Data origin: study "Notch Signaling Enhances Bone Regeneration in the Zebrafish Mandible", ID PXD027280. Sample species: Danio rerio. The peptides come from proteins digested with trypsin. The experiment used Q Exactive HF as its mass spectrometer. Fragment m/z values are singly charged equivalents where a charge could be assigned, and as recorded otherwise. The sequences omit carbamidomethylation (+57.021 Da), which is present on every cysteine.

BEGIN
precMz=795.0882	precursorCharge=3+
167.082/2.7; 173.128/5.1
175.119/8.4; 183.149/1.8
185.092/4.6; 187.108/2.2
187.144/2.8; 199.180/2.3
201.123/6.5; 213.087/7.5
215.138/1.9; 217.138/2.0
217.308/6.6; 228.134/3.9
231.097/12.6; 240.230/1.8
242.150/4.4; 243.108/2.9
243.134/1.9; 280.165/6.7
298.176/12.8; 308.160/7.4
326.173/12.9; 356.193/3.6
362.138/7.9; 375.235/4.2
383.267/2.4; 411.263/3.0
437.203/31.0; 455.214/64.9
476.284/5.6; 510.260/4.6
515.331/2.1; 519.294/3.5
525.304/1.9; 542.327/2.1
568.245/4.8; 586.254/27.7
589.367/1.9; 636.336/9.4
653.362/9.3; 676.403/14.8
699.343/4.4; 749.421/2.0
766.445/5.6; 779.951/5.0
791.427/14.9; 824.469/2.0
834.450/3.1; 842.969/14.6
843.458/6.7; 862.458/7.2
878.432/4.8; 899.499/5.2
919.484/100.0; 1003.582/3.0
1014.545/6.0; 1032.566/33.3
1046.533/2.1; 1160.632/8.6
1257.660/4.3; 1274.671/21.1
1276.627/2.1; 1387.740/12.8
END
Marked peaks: internal-PS-H2O at 167.082, internal-SI-CO at 173.128, y1+ at 175.119, internal-PS at 185.092, internal-LT-CO at 187.144, internal-SI at 201.123, internal-TE-H2O at 213.087, internal-LT at 215.138, internal-LN at 228.134, internal-TE at 231.097, internal-QL at 242.150, internal-NQ at 243.108, a3+ at 298.176, b3-H2O+ at 308.160, b3+ at 326.173, internal-LNQ at 356.193, internal-TEM at 362.138, y3+ at 375.235, internal-LPSI at 411.263, b4-H2O+ at 437.203, b4+ at 455.214, y4+ at 476.284, internal-PSILN at 525.304, b5-H2O+ at 568.245, b5+ at 586.254, y5+ at 589.367, internal-PSILNQ at 653.362, y6+ at 676.403, b6+ at 699.343, y7+ at 791.427, y16-NH3++ at 834.450, y16++ at 842.969, y8+ at 862.458, y17++ at 899.499, y9+ at 919.484, y10-H2O+ at 1014.545, y10+ at 1032.566, y11+ at 1160.632, y12-NH3+ at 1257.660, y12+ at 1274.671, y13+ at 1387.740
Assignment: (pyro)-QLTEMLPSILNQLGADSLTSLR (confidence 0.99)
Modified residues: cyclisation to pyroglutamate on the N-terminus
Elemental formula: C103H175N27O35S
Monoisotopic mass: 2382.2465 Da
Mass error: -1.5 ppm
Intensity explained: 86%
Bonds covered: 16 of 21
Protein match: Transcription factor BTF3 (btf3, Q08C78)
Location: 98-119
Protein's organism: Danio rerio